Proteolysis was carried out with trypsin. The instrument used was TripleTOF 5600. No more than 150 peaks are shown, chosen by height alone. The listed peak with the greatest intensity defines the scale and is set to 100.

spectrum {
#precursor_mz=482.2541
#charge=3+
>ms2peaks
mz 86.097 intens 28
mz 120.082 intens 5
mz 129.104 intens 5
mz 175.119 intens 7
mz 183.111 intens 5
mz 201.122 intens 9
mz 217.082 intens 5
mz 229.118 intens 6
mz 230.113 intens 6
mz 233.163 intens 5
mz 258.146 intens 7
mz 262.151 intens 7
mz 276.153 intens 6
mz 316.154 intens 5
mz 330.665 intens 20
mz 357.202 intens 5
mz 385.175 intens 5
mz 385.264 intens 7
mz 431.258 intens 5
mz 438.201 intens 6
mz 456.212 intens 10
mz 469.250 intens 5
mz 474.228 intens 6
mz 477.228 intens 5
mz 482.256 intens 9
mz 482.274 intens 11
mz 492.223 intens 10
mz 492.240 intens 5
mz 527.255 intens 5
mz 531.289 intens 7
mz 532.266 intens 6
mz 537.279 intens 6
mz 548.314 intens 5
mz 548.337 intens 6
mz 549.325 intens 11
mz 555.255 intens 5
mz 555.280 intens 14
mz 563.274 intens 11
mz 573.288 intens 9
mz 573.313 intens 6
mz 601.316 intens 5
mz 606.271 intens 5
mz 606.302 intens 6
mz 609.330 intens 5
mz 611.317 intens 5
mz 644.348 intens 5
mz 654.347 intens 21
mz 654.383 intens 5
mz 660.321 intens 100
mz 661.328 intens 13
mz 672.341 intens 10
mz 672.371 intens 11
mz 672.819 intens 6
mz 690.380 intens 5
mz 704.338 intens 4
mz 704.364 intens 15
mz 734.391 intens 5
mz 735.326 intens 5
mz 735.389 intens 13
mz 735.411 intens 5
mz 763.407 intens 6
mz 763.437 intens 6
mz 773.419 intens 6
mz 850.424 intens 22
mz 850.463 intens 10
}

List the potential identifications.
VTVDTGVIPASEEK [99%]

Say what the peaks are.
86.097 (immonium L/I); 129.104 (y1-H2O); 183.111 (b2-H2O); 201.122 (b2); 217.082 (internal DT); 258.146 (y2-H2O); 276.153 (y2); 330.665 (y6++); 385.175 (internal PASE); 474.228 (y4-H2O); 482.256 (p+++); 492.223 (y4); 555.280 (b6-H2O); 563.274 (y5); 573.288 (b6); 654.347 (b7-H2O); 660.321 (y6); 661.328 (y6 isotope); 773.419 (y7)

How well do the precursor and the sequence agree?
The calculated value is m/z 482.2558, and the resulting error is -3.6 ppm.

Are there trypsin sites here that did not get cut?
It has none.

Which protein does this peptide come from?
Eukaryotic translation initiation factor 5B (EIF5B, O60841), residues 285 to 298.